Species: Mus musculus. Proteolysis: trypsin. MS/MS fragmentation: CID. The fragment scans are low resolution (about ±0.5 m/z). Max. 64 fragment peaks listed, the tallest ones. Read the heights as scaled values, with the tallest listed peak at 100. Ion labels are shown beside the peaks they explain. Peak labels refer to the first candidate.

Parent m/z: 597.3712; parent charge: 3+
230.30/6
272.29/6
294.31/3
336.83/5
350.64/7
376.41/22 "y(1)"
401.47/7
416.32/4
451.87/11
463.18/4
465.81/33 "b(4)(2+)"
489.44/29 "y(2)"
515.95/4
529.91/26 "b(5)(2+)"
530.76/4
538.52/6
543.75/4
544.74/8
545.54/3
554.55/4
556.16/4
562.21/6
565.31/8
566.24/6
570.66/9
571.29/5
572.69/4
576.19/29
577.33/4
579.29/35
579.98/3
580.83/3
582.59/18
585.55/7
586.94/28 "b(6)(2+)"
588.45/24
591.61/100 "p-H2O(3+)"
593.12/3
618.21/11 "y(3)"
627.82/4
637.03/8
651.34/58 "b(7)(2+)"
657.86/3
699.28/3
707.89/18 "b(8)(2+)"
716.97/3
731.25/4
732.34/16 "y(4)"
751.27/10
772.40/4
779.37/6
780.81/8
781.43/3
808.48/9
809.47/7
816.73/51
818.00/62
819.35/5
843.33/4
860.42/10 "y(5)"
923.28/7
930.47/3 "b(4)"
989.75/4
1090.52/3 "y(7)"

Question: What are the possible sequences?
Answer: [TMT6plex]-K[TMT6plex]ITEQNELK[TMT6plex] - 99%

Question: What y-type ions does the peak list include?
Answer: y1, y2, y3, y4, y5 and y7.

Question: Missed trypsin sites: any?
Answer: The missed-cleavage count is 1, with no cut after K1.

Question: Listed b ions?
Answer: b4, b5, b6, b7 and b8.